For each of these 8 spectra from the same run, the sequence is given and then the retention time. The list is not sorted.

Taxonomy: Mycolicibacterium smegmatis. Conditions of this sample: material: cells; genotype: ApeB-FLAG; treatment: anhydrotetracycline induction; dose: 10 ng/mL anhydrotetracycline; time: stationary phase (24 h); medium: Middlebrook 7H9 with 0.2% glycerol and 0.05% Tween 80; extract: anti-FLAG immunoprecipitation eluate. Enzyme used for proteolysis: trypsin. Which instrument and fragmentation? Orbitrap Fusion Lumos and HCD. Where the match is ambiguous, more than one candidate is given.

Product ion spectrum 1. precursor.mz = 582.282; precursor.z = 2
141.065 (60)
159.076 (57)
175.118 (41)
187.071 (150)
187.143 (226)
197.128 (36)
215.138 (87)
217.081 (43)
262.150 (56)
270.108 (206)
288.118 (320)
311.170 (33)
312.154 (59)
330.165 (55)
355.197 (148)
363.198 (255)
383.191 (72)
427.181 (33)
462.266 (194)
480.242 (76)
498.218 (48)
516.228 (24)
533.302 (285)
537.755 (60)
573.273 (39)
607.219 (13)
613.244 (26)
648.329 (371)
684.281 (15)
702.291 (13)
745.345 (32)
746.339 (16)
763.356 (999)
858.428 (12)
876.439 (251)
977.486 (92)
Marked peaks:
159.076: a2
175.118: y1
187.071: b2
187.143: internal TL-CO
197.128: internal TL-H2O
215.138: internal TL
217.081: internal DT
262.150: y2
270.108: b3-H2O
288.118: b3
312.154: internal DTL-H2O
330.165: internal DTL
363.198: y3
383.191: b4-H2O
462.266: y4
480.242: y9-H2O^2+
498.218: b5-H2O
516.228: b5
533.302: y5
537.755: y10-H2O^2+
573.273: precursor-H2O^2+
613.244: b6-H2O
648.329: y6
684.281: b7-H2O
702.291: b7
745.345: y7-H2O
763.356: y7
858.428: y8-H2O
876.439: y8
977.486: y9
Call: ADTLDDAVTSR [very high, 99%]
Recorded at 23.7 min

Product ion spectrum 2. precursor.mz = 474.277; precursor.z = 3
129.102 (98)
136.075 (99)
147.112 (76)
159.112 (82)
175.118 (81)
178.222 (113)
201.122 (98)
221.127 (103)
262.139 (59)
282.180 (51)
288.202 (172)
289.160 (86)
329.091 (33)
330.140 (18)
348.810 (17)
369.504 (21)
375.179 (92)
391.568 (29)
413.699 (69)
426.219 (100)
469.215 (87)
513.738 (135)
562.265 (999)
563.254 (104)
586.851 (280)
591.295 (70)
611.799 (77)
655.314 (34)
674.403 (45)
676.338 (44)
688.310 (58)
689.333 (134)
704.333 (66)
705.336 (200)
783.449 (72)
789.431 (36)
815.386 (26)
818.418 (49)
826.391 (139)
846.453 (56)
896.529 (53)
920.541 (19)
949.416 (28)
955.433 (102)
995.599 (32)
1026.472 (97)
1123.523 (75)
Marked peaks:
175.118: y1
221.127: a2
289.160: y3
391.568: y11^3+
426.219: y4
586.851: y11^2+
783.449: b7
896.529: b8
995.599: b9
Call: TFPRPALIVHGGR [very high, 99%]
Probable co-eluting peptide: ISVPAEHEQWAR (3+, m/z 474.91): b2 201.122, y5 689.333, y6 826.391, y7 955.433, y8 1026.472, y9 1123.523
Recorded at 25.7 min

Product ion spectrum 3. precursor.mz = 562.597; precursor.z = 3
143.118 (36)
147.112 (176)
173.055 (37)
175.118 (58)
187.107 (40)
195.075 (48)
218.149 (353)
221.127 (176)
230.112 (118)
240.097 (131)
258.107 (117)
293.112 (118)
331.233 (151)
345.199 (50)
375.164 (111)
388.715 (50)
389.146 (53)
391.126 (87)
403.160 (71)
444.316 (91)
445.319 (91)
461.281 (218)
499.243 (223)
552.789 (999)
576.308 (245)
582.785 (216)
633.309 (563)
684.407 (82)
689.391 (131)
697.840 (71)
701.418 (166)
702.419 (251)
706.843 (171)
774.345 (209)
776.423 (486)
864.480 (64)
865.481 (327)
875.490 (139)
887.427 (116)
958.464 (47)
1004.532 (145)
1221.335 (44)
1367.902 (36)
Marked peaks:
173.055: b2
175.118: y1
345.199: y6^2+
388.715: y7^2+
389.146: internal C[Carbamidomethyl]EV
391.126: internal TC[Carbamidomethyl]E
403.160: b4-H2O
461.281: y4
576.308: y5
582.785: y10^2+
633.309: y11^2+
689.391: y6
697.840: y12-H2O^2+
706.843: y12^2+
776.423: y7
875.490: y8
1004.532: y9
Call: GDTFTC[Carbamidomethyl]EVSIDGTKR [very high, 99%]
Probable co-eluting peptide: QEYEQLIAK (2+, m/z 561.29): y1 147.112, y2 218.149, b2 258.107, y3 331.233, y4 444.316, y6 701.418, y7 864.480
Recorded at 28.4 min

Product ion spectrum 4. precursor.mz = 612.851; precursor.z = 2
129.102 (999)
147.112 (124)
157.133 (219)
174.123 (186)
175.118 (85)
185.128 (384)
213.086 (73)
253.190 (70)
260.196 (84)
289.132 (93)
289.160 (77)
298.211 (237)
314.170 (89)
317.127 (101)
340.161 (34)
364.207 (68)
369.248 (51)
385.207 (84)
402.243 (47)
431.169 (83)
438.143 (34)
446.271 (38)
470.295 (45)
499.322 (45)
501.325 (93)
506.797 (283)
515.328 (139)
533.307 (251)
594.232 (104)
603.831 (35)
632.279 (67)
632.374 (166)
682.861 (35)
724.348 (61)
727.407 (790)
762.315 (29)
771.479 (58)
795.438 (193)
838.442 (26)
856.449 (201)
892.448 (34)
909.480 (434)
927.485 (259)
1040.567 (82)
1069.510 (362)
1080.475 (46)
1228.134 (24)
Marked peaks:
157.133: a2
175.118: y1
185.128: b2
213.086: internal PD
289.160: y2
298.211: b3
314.170: internal LAE
364.207: y6^2+
369.248: b4
402.243: y3
515.328: y4
727.407: y6
838.442: y7-H2O
856.449: y7
909.480: y8-H2O
927.485: y8
1040.567: y9
Call: ALLAEPDLINR [very high, 99%]
Recorded at 43.9 min

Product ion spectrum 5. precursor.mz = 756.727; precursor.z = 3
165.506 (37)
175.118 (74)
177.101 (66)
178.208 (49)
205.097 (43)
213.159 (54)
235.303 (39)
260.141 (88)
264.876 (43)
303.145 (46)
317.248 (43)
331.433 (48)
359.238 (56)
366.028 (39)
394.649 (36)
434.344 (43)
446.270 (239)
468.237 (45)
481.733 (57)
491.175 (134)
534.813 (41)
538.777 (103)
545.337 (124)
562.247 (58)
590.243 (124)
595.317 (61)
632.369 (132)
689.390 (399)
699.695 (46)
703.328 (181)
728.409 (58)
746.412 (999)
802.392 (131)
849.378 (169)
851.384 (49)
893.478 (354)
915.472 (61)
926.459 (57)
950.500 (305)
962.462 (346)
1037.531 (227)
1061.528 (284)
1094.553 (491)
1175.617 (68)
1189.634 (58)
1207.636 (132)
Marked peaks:
175.118: y1
177.101: internal GF-CO
205.097: internal GF
213.159: internal VL
260.141: b2
359.238: y3
446.270: y4
481.733: b8^2+
491.175: internal PDYD
538.777: y12-H2O^2+
545.337: y5
590.243: internal PDYDV
595.317: y13-H2O^2+
632.369: y6
689.390: y7
703.328: internal PDYDVL
746.412: y8
849.378: b7
893.478: y9
950.500: y10
962.462: b8
1037.531: y11
1061.528: b9
1094.553: y12
1189.634: y13-H2O
1207.636: y13
Call: MKPDYDVLVIGSGFGGSVSALR [very high, 99%]
Recorded at 56.6 min

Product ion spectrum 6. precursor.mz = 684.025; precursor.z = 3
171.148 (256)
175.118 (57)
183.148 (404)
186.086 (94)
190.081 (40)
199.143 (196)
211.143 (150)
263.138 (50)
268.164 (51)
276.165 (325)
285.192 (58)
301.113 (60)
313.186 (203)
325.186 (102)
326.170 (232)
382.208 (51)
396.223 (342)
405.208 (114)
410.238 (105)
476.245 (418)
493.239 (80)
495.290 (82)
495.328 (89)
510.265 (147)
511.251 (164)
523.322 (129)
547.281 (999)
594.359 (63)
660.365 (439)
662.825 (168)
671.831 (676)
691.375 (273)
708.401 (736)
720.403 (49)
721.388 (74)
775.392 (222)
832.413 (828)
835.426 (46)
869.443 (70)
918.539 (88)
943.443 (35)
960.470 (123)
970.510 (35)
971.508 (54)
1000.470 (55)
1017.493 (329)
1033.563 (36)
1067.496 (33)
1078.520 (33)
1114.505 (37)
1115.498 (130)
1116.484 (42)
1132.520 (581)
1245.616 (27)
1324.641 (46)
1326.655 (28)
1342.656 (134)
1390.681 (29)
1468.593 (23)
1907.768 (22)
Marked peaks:
171.148: a2
175.118: y1
183.148: internal PL-CO
186.086: internal GQ
199.143: b2
211.143: internal PL
268.164: internal PLG
276.165: y2
285.192: a3
301.113: internal DGQ
313.186: b3
325.186: internal NPL
326.170: internal PID
382.208: internal NPLG
396.223: internal PLGQ
405.208: y3
410.238: b4
476.245: y4
495.328: a5
511.251: internal PIDGQ
523.322: b5
547.281: y5
660.365: y6
662.825: y13-H2O^2+
671.831: y13^2+
691.375: b7-NH3
708.401: b7
775.392: y7
832.413: y8
869.443: y17^2+
918.539: b9
943.443: y9-NH3
960.470: y9
1000.470: y10-NH3
1017.493: y10
1033.563: b10
1114.505: y11-H2O
1115.498: y11-NH3
1132.520: y11
1324.641: y13-H2O
1342.656: y13
1390.681: b14
Call: VVNPLGQPIDGQGDIAAETR [very high, 99%]
Recorded at 43.6 min

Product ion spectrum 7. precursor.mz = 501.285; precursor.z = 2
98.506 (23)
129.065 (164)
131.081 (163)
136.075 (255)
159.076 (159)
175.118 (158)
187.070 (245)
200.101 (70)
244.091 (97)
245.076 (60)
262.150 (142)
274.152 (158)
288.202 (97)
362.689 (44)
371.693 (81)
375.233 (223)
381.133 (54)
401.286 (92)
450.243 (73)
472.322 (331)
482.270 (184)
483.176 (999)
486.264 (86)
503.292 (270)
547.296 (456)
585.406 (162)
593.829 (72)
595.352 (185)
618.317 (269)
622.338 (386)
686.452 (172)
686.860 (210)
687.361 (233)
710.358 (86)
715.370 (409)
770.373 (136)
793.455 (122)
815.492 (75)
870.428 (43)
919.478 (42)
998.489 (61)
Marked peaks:
159.076: a2
175.118: y1
187.070: b2
288.202: y2
401.286: y3
472.322: y4
585.406: y5
686.452: y6
815.492: y7
Call: ADETLALIR [very high, 99%]
Recorded at 38.1 min

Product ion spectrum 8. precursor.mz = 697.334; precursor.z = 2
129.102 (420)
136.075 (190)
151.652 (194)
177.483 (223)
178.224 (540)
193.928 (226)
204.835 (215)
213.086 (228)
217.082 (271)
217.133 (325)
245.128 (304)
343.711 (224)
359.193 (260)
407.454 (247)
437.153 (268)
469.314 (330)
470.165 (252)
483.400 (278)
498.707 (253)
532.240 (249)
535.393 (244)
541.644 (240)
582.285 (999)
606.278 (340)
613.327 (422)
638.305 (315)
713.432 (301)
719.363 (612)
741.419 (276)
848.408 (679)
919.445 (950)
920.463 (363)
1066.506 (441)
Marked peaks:
213.086: b2-H2O
582.285: y10^2+
606.278: y5
719.363: y6
848.408: y7
919.445: y8
1066.506: y9
Call: [Acetyl]-TSPFAELNTTDR [very high, 99%]
Recorded at 53.6 min